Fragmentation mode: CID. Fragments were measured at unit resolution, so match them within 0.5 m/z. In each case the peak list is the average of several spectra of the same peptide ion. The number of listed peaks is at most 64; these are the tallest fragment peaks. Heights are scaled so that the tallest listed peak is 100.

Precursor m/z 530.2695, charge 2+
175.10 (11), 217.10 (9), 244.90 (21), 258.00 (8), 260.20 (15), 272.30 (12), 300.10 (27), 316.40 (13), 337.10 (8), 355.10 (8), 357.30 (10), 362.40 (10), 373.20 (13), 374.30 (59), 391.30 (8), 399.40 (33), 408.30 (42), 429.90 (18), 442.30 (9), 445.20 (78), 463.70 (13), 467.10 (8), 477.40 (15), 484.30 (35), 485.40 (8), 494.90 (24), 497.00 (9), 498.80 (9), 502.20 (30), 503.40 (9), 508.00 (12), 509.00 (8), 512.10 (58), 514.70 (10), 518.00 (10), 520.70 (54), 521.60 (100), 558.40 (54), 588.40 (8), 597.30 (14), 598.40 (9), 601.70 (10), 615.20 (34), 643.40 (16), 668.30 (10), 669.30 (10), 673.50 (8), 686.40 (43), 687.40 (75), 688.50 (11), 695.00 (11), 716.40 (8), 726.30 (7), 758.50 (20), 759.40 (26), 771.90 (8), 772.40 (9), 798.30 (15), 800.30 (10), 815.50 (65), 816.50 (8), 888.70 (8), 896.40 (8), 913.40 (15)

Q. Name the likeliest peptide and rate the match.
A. DEQELANIK
ID confidence: 0.99

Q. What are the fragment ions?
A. parent-H2O(2+) (521.60); y4 (445.20); y6 (687.40); y7 (815.50); y3 (374.30); y5 (558.40); b6 (686.40); y7(2+) (408.30); b5 (615.20); b4 (502.20); y2 (260.20); b8 (913.40); b5-H2O (597.30); b3 (373.20); y6 iso1 (688.50); b6-H2O (668.30); b7 (800.30); a2 (217.10); b4 iso1 (503.40); a7 (772.40); b3-H2O (355.10); b8-NH3 (896.40); y7 iso1 (816.50)

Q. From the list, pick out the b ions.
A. b3, b4, b5, b6, b7 and b8.

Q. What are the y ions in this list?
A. y2, y3, y4, y5, y6 and y7.

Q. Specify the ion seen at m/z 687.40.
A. It is y6 at m/z 687.40: the last 6 residues (ELANIK), charge 1+.

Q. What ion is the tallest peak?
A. At m/z 521.60 the ion is parent-H2O(2+), which denotes the whole peptide after loss of water.